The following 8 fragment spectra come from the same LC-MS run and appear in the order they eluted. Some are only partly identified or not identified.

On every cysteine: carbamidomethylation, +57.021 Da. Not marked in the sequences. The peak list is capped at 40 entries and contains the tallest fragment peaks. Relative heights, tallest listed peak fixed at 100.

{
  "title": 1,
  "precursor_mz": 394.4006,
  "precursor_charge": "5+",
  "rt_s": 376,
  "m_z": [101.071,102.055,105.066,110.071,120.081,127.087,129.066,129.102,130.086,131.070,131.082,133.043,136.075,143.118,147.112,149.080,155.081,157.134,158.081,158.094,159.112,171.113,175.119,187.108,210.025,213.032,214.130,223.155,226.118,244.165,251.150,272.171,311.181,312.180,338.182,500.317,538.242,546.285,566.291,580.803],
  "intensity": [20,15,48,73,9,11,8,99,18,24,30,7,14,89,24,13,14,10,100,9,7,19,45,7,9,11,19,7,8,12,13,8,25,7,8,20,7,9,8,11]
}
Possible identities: no confident match

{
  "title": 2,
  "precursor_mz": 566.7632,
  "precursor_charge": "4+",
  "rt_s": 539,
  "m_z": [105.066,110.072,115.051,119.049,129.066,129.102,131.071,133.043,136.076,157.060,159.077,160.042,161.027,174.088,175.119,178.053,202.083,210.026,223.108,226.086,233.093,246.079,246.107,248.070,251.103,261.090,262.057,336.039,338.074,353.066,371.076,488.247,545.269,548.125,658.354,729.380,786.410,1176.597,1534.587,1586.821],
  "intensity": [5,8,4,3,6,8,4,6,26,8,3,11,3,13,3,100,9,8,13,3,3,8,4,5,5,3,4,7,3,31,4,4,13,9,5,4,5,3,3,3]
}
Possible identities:
1. NSRTSLASASNENYTFCWR | 0.50
Labelled peaks: imm. C(cam) at 133.04, imm. Y at 136.08, a2+ at 174.09, y1+ at 175.12, b2+ at 202.08, b10++ at 488.25, b11++ at 545.27

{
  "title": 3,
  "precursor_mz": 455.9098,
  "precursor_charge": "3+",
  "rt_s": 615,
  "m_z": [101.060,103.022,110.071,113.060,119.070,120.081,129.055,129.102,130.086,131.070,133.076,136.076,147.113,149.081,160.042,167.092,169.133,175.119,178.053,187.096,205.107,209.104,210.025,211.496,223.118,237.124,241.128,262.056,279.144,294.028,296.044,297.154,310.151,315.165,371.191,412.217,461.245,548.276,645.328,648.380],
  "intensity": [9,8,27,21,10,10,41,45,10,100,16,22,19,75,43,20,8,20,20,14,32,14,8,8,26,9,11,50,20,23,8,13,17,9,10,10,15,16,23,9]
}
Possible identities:
1. KAYEIQATSQAR | 0.55
Labelled peaks: imm. Y at 136.08, y1+ at 175.12, y4+ at 461.25

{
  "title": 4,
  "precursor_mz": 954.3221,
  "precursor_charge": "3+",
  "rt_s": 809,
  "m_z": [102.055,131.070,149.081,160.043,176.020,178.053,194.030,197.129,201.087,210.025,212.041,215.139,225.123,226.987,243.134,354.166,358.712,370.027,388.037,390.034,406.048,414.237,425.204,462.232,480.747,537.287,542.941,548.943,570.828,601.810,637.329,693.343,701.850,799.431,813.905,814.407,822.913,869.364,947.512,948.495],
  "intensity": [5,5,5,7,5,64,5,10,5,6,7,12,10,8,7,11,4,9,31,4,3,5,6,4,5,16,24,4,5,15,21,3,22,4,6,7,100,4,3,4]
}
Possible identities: not identified

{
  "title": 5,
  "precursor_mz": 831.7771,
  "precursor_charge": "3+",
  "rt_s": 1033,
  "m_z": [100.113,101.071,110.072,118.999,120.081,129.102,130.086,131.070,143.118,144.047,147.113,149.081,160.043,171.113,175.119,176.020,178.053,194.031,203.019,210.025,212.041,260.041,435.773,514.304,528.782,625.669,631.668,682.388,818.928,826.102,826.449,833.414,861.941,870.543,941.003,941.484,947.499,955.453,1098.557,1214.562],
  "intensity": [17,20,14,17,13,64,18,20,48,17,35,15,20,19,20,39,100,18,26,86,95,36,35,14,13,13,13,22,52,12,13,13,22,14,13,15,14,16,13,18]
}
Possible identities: no peptide assigned

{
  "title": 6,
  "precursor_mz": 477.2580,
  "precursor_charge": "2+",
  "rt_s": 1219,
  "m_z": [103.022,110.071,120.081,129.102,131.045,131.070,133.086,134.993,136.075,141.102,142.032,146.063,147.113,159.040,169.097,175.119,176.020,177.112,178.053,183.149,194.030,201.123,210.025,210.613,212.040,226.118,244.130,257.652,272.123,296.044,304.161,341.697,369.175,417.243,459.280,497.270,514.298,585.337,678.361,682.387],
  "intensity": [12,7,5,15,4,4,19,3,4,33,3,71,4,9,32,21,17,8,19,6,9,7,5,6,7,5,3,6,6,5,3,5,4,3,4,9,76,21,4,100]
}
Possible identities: unassigned

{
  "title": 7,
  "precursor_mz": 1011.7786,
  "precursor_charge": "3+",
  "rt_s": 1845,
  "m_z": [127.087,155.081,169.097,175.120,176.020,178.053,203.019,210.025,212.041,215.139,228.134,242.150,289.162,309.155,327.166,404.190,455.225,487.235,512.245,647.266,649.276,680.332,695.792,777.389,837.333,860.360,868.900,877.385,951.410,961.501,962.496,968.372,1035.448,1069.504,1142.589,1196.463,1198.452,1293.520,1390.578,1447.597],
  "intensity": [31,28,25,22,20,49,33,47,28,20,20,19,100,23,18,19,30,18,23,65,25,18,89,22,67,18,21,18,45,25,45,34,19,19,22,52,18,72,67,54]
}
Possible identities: unknown

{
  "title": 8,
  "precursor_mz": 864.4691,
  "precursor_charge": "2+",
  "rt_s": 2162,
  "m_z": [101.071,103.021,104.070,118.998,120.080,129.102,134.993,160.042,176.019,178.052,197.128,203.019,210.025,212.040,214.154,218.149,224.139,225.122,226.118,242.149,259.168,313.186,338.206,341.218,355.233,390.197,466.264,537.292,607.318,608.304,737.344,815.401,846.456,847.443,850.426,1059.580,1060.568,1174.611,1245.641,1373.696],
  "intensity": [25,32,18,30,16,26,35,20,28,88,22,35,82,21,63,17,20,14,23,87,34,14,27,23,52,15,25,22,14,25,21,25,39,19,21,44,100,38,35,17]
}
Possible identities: no peptide assigned

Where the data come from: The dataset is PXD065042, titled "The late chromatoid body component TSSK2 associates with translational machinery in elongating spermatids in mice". The material is from Mus musculus. Sample conditions: strain: C57BL/6; material: testis lysate; treatment: anti-TSSK2 immunoprecipitation; extract: co-immunoprecipitation on Protein G beads. Enzyme used for proteolysis: trypsin. Spectra were acquired by HCD fragmentation; the instrument was Q Exactive HF.